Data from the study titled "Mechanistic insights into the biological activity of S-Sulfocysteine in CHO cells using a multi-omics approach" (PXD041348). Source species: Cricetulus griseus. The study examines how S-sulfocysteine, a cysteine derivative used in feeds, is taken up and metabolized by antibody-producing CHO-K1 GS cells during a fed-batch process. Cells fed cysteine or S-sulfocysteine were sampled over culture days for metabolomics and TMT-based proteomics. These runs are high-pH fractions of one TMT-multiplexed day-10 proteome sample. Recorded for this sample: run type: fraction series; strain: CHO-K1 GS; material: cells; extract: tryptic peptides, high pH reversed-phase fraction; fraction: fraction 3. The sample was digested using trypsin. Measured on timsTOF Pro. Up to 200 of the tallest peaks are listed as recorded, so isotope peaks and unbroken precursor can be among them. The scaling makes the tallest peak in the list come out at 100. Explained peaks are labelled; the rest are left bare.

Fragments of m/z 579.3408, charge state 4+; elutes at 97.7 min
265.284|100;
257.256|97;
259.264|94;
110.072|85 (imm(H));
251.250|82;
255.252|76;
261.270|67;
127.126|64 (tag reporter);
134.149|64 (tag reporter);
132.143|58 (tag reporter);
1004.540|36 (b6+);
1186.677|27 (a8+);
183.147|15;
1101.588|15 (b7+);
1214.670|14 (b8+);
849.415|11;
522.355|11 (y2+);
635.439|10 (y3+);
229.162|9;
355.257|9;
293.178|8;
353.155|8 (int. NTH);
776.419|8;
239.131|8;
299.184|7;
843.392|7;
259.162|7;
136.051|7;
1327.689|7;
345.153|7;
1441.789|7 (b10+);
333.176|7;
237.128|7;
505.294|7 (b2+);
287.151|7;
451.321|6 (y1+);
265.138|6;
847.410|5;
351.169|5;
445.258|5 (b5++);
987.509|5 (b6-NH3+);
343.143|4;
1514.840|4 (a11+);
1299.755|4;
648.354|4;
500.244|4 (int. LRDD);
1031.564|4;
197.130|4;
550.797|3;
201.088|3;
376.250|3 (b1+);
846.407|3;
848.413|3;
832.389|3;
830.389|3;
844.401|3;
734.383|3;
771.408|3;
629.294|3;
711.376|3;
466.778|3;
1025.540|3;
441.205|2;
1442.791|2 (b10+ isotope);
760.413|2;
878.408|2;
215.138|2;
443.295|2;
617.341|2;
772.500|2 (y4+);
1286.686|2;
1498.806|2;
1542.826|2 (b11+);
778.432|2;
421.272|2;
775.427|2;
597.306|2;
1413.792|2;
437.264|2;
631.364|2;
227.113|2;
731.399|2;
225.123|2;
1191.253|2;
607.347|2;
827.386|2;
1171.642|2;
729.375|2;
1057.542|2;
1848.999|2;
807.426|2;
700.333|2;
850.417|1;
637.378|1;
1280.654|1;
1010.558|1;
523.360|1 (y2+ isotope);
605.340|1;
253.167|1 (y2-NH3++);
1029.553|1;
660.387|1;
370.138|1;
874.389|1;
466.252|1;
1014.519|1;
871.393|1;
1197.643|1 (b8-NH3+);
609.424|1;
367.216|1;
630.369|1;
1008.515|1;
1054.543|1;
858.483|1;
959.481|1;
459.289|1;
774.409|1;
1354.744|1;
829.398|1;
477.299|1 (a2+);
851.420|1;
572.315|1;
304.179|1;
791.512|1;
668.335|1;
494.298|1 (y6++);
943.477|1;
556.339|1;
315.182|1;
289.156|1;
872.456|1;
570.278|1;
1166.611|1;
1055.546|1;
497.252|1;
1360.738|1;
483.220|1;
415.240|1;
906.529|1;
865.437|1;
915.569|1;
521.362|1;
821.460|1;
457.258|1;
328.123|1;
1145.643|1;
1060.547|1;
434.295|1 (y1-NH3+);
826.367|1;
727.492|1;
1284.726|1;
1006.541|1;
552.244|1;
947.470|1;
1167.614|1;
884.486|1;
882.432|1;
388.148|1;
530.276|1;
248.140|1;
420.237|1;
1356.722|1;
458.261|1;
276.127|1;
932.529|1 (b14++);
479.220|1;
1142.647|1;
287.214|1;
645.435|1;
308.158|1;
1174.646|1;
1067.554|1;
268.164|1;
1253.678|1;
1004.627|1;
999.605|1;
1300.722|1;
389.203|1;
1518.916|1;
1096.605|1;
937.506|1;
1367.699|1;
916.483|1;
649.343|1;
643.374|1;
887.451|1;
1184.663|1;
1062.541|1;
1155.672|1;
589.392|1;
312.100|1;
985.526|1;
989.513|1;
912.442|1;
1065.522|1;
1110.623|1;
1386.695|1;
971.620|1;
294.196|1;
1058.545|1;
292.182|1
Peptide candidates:
1) (tmtpro)-AELRDDPIINTHLAK(tmtpro) [near certain]
Chemical formula: C90[13C]14H174N24[15N]4O30 | Calculated mass: 2313.3302 Da | Bonds covered: 12 of 14 | Measured neutral mass: 2313.334 Da